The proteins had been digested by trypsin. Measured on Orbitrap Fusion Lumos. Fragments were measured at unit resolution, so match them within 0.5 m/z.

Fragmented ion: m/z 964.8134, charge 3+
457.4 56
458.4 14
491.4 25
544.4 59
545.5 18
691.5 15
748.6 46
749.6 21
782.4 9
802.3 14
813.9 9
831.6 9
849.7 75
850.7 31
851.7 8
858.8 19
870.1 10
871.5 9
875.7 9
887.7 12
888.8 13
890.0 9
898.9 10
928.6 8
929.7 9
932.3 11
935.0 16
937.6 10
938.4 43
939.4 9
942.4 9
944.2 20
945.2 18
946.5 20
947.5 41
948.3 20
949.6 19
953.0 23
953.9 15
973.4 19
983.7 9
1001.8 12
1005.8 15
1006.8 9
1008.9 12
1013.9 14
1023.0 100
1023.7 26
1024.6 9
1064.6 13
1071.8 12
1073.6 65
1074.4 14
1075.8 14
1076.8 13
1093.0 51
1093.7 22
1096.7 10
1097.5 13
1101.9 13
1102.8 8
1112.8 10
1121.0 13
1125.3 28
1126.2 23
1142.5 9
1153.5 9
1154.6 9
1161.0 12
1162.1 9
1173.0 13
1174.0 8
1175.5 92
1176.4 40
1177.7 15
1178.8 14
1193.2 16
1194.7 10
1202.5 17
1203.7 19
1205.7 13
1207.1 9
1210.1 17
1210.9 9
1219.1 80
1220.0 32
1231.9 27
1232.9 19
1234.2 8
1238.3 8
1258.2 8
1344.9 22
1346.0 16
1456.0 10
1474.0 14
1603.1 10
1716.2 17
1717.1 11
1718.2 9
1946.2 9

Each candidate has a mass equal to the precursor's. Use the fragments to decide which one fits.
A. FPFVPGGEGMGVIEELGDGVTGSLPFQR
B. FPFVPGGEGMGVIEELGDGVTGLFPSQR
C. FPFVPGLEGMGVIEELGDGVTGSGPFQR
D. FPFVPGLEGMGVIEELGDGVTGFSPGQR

Selected: D, FPFVPGLEGMGVIEELGDGVTGFSPGQR. Match counts for b and y ions: 10 for A, 10 for B, 18 for C and 20 for D.

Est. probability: 99%
Explained peaks:
* 457.4 = y4
* 458.4 = y4 isotope
* 491.4 = b4
* 544.4 = y5
* 545.5 = y5 isotope
* 691.5 = y6
* 748.6 = y7
* 749.6 = y7 isotope
* 802.3 = b15^2
* 831.6 = y16^2 or y8-H2O
* 849.7 = y8
* 850.7 = y8 isotope
* 858.8 = b16^2
* 887.7 = b8
* 973.4 = b19^2
* 1005.8 = y10
* 1006.8 = y10 isotope
* 1023.0 = b20^2
* 1075.8 = b10
* 1093.0 = b22-H2O^2
* 1101.9 = b22^2
* 1153.5 = y23^2
* 1175.5 = b23^2
* 1177.7 = y12
* 1178.8 = y12 isotope
* 1219.1 = b24^2
* 1231.9 = b12
* 1232.9 = b12 isotope
* 1344.9 = b13
* 1346.0 = b13 isotope
* 1474.0 = b14
* 1603.1 = b15